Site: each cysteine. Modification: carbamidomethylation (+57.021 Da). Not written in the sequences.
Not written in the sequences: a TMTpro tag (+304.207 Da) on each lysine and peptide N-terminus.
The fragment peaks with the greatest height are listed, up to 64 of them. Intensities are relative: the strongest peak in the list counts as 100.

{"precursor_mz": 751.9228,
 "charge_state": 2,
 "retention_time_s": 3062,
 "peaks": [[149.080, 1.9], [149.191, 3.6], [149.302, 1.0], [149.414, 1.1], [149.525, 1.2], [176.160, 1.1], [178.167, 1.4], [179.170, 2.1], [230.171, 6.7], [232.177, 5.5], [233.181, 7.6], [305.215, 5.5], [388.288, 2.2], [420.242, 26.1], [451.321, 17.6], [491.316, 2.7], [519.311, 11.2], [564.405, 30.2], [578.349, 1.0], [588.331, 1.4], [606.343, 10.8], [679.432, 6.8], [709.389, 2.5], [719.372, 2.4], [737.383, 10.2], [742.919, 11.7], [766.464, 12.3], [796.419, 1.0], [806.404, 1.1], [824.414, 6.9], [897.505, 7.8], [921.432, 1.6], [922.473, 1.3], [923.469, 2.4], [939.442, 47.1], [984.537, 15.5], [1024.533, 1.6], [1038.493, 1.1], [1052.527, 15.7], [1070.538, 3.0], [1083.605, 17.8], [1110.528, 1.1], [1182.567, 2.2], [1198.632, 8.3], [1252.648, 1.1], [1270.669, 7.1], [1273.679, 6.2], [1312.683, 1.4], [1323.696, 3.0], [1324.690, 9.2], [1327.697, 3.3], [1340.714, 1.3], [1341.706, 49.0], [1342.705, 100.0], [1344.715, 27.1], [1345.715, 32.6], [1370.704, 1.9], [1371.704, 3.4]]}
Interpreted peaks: 451.321: y1, 564.405: y2, 679.432: y3, 766.464: y4, 897.505: y5, 984.537: y6, 1083.605: y7, 420.242: b1, 519.311: b2, 606.343: b3, 737.383: b4, 824.414: b5, 939.442: b6, 1052.527: b7, 588.331: b3-H2O, 719.372: b4-H2O, 806.404: b5-H2O, 921.432: b6-H2O, 491.316: a2, 578.349: a3, 709.389: a4, 796.419: a5, 1024.533: a7, 742.919: p-H2O²⁺, 305.215: whole tag
Candidate: DVSMSDLK
Confidence: 0.99
Modifications: only the fixed ones
Chemical formula: C52[13C]14H113N11[15N]4O21S
Monoisotopic mass: 1501.8307 Da
Precursor mass error: +0.2 ppm
Share of listed intensity explained: 47%
Source protein: Exocyst complex component 6B (Exoc6b, A6H5Z3)
Residues: 195-202
Taxon: Mus musculus
Neutral mass: 1501.831 Da
Order taken from the database: none

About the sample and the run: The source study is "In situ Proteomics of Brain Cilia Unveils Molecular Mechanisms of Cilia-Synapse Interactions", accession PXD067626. Sample species: Mus musculus. Sample conditions: extract: streptavidin-enriched biotinylated proteins; fraction: fraction 5. Protease for the digest: trypsin. Acquired with HCD fragmentation.